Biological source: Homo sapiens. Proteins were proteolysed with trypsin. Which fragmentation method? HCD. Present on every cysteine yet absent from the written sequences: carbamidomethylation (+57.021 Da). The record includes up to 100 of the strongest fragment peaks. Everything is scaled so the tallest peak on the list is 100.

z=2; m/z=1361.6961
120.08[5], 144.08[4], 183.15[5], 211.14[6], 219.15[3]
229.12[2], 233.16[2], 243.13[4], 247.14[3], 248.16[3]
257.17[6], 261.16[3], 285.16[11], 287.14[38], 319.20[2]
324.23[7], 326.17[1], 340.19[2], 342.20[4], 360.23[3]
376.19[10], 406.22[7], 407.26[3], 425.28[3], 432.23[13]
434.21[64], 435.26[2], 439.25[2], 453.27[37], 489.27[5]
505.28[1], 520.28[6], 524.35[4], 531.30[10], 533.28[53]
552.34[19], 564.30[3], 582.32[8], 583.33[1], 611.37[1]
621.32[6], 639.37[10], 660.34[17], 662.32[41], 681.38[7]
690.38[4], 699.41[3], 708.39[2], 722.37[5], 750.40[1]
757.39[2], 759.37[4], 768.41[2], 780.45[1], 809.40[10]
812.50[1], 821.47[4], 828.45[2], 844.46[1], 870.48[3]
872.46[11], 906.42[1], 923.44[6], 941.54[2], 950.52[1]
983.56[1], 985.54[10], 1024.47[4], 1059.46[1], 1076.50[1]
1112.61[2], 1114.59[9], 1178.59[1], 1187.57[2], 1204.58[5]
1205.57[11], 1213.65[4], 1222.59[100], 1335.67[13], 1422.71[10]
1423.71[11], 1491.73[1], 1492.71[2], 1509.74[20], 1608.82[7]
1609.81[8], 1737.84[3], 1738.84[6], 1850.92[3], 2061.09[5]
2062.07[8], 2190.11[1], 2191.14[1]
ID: [Acetyl]-MLFVEPILEVSSLPTTNSTTNSATK
ID confidence: 0.99
Precursor error: -0.2 ppm; Explained intensity: 80%; Source protein: Plasma protease C1 inhibitor (SERPING1, P05155); Location: 53-77; Order taken from the database: M1-L2, P14-T16, T24-K25
What each peak is:
248.16 → y2
319.20 → y3
406.22 → y4
520.28 → y5
621.32 → y6
722.37 → y7
809.40 → y8
923.44 → y9
1222.59 → y12
1335.67 → y13
1422.71 → y14
1509.74 → y15
1608.82 → y16
1737.84 → y17
1850.92 → y18
2061.09 → y20
2190.11 → y21
287.14 → b2
434.21 → b3
533.28 → b4
662.32 → b5
759.37 → b6
872.46 → b7
985.54 → b8
1114.59 → b9
1213.65 → b10
906.42 → y9-NH3
1204.58 → y12-H2O
1205.57 → y12-NH3
1491.73 → y15-H2O
1492.71 → y15-NH3
505.28 → a4
844.46 → a7
183.15 → int. PI-CO
211.14 → int. PI
219.15 → int. FV-CO
229.12 → int. VE
233.16 → int. LF-CO
243.13 → int. LE
247.14 → int. FV
261.16 → int. LF
324.23 → int. PIL
326.17 → int. VEP
340.19 → int. EPI
342.20 → int. LEV
360.23 → int. LFV
376.19 → int. FVE
439.25 → int. VEPI
453.27 → int. EPIL
489.27 → int. LFVE
552.34 → int. PILEV
639.37 → int. PILEVS
120.08 → imm F
1423.71 → y14 13C
1738.84 → y17 13C